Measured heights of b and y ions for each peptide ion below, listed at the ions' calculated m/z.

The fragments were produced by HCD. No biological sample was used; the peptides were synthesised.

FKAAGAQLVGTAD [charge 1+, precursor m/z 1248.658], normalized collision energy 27
546.3035/10 (b6)
575.3035/5 (y6)
674.3621/31 (b7)
703.3621/7 (y7)
787.4461/50 (b8)
886.5145/100 (b9)
902.4578/7 (y10)
943.5359/17 (b10)
973.4949/7 (y11)
1044.5836/36 (b11)
1115.6207/36 (b12)

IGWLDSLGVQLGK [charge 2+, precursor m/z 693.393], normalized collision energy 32
147.1128/6 (y1)
171.1128/9 (b2)
204.1343/23 (y2)
317.2183/23 (y3)
357.1921/60 (b3)
445.2769/25 (y4)
470.2762/11 (b4)
544.3453/8 (y5)
585.3031/6 (b5)
601.3668/48 (y6)
608.3402/2 (y11++)
672.3351/4 (b6)
714.4509/18 (y7)
785.4192/1 (b7)
801.4828/40 (y8)
842.4407/1 (b8)
916.5098/100 (y9)
941.5091/1 (b9)
1029.5939/59 (y10)
1069.5676/2 (b10)
1215.6732/6 (y11)
1272.6947/23 (y12)

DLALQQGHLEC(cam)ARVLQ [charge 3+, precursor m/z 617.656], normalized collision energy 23
147.0764/4 (y1)
229.1183/34 (b2)
300.1554/31 (b3)
413.2395/7 (b4)
541.2980/1 (b5)
563.2953/3 (y9++)
591.8060/9 (y10++)
655.8353/16 (y11++)
719.8646/39 (y12++)
746.3978/3 (y6)
776.4067/56 (y13++)
811.9252/100 (y14++)
852.9462/4 (b15++)
875.4404/2 (y7)
988.5244/1 (y8)

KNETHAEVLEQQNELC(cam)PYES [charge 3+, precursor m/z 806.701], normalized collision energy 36
106.0499/48 (y1)
235.0925/18 (y2)
305.6508/7 (b5++)
398.1558/21 (y3)
405.6907/51 (b7++)
455.2249/39 (b8++)
473.2354/7 (b4)
495.2086/100 (y4)
511.7669/27 (b9++)
576.2882/40 (b10++)
610.2944/24 (b5)
640.3175/43 (b11++)
655.2392/21 (y5)
681.3315/18 (b6)
704.3468/46 (b12++)
761.3682/40 (b13++)
810.3741/48 (b7)
825.8895/85 (b14++)
882.4316/39 (b15++)
909.4424/58 (b8)
962.4469/13 (b16++)
1022.5266/30 (b9)
1151.5691/27 (b10)
1279.6277/19 (b11)
1407.6863/9 (b12)

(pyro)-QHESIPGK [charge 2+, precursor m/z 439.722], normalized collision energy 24
147.1128/10 (y1)
204.1343/12 (y2)
249.0982/39 (b2)
301.1870/100 (y3)
378.1408/24 (b3)
384.2060/3 (y7++)
414.2711/8 (y4)
465.1729/25 (b4)
501.3031/17 (y5)
578.2569/13 (b5)
630.3457/19 (y6)
675.3097/1 (b6)
732.3311/2 (b7)

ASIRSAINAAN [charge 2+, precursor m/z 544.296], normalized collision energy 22
133.0608/45 (y1)
204.0979/19 (y2)
275.1350/5 (y3)
389.1779/7 (y4)
407.2325/20 (b8++)
428.2616/2 (b4)
442.7511/100 (b9++)
478.2696/48 (b10++)
502.2620/2 (y5)
586.3307/3 (b6)
699.4148/12 (b7)
813.4577/9 (b8)
884.4948/21 (b9)
955.5320/36 (b10)

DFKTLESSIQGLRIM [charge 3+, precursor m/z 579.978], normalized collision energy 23
150.0583/11 (y1)
263.1026/4 (b2)
263.1424/10 (y2)
359.2074/32 (y6++)
367.6896/3 (b6++)
391.1976/2 (b3)
411.2056/2 (b7++)
415.7495/17 (y7++)
419.2435/12 (y3)
454.7216/9 (b8++)
459.2655/3 (y8++)
492.2453/1 (b4)
511.2637/10 (b9++)
532.3276/12 (y4)
567.3028/1 (y10++)
575.2930/15 (b10++)
589.3490/100 (y5)
603.8037/8 (b11++)
605.3293/4 (b5)
660.3457/1 (b12++)
717.4076/89 (y6)
734.3719/8 (b6)
738.3963/20 (b13++)
794.9383/12 (b14++)
821.4039/5 (b7)
830.4917/4 (y7)
908.4360/33 (b8)
1021.5201/9 (b9)